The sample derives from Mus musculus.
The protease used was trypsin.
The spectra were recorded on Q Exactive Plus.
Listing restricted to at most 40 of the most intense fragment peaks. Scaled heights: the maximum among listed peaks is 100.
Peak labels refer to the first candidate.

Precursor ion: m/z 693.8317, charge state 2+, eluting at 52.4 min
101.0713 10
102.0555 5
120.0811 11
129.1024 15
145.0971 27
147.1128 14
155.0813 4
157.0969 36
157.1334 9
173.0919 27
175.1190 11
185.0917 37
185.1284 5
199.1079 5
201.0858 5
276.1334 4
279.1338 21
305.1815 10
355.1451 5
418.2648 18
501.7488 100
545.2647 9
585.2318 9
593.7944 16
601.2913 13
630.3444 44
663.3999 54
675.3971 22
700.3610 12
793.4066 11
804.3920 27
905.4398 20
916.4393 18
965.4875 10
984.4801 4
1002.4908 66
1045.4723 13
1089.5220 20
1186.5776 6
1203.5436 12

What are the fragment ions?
[(501.75, "y9²⁺"), (1002.49, "y9"), (630.34, "y6"), (185.09, "int. PS"), (157.10, "int. PS-CO"), (804.39, "y7"), (173.09, "a2"), (905.44, "y8"), (1089.52, "y10"), (418.26, "y4"), (593.79, "y11²⁺"), (129.10, "y1-H2O"), (147.11, "y1"), (305.18, "y3"), (585.23, "int. PTC[+71.0371]PD"), (545.26, "y10²⁺"), (1186.58, "y11"), (199.11, "int. PT"), (201.09, "b2"), (102.06, "a1"), (984.48, "y9-H2O")]

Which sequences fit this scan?
EAPSPTC[+71.0371]PDLGTK, good

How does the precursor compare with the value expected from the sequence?
We calculate m/z 693.8321, so the error is -0.6 ppm.

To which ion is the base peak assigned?
The peak at m/z 501.7488 comes from y9²⁺, that is, the last 9 residues (PTCPDLGTK), charge 2+.

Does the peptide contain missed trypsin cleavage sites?
No missed sites.

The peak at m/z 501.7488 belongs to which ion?
The peak at m/z 501.7488 is assigned to y9²⁺, which represents the last 9 residues (PTCPDLGTK), charge 2+.